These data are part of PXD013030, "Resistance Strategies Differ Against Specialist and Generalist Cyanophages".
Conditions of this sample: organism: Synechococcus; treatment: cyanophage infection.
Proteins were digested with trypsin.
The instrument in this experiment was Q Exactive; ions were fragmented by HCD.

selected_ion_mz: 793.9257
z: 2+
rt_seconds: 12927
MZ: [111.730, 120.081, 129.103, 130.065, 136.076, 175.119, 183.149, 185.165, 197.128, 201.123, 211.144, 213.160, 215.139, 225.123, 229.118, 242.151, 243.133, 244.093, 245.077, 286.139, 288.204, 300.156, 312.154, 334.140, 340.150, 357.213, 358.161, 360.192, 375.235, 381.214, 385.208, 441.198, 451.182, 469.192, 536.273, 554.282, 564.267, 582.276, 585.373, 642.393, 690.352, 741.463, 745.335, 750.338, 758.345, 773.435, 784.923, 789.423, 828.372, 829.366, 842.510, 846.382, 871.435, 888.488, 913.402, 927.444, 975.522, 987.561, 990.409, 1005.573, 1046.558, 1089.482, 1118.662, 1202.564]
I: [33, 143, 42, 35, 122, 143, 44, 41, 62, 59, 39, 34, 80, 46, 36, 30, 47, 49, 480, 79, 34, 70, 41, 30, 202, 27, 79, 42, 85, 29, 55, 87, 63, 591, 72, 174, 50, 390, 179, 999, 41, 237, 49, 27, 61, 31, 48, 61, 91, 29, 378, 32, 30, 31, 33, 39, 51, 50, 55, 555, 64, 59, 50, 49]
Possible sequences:
1. (-17.03)-QLDEIYTVGPISIR (prob. 99%)
PTMs: cyclisation to pyroglutamate on the N-terminus
Calculated monoisotopic mass: 1585.8352 Da
Error: +1.1 ppm
Measured neutral mass: 1585.837 Da
Peak annotations: imm Y 136.08, y1 175.12, int. PI-CO 183.15, a2 197.13, int. TV 201.12, int. PI 211.14, int. EI-CO 215.14, b2 225.12, int. LD 229.12, int. EI 243.13, int. DE 245.08, y2 288.20, a3 312.15, b3 340.15, int. LDE 358.16, y3 375.24, a4 441.20, b4-H2O 451.18, b4 469.19, a5 554.28, b5-H2O 564.27, b5 582.28, y5 585.37, y6 642.39, y7 741.46, b6 745.34, precursor-H2O^2 784.92, b7-H2O 828.37, b7-NH3 829.37, y8 842.51, b7 846.38, b8-H2O 927.44, y9-H2O 987.56, y9 1005.57, y10 1118.66